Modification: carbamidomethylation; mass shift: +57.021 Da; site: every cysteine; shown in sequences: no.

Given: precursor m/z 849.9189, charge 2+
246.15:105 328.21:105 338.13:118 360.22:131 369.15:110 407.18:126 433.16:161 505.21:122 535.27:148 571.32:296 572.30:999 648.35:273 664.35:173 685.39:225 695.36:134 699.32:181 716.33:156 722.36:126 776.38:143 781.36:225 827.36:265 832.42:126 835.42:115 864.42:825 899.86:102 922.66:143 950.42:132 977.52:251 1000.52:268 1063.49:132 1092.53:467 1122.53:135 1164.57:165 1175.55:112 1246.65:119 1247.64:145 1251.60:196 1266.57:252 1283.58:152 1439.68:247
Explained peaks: 535.27 y5; 648.35 y6; 835.42 b8; 864.42 y8; 977.52 y9; 1092.53 y10; 1164.57 b11; 1251.60 b12
ID: LFSTSADLSELSAMAR (90%)
Monoisotopic mass: 1697.8294 Da; Precursor error: -3.6 ppm; Share of listed intensity explained: 29%; Backbone bonds with an ion: 6 of 15; Neutral mass: 1697.823 Da; Order not shown by the fragments: L1-A6, S9-E10, A13-R16

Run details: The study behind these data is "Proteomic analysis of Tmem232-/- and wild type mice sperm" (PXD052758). In terms of species, the sample is from Mus musculus. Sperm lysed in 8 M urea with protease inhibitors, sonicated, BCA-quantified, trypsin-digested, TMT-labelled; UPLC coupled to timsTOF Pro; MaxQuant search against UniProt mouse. Sample conditions: material: sperm from caudal epididymis; time: 8 weeks old; multiplexed genotypes: Tmem232 knockout and wild type. Peptides were produced with trypsin as the protease. MS instrument: timsTOF Pro. Fragments with a clear isotope pattern were recalculated as singly charged ions.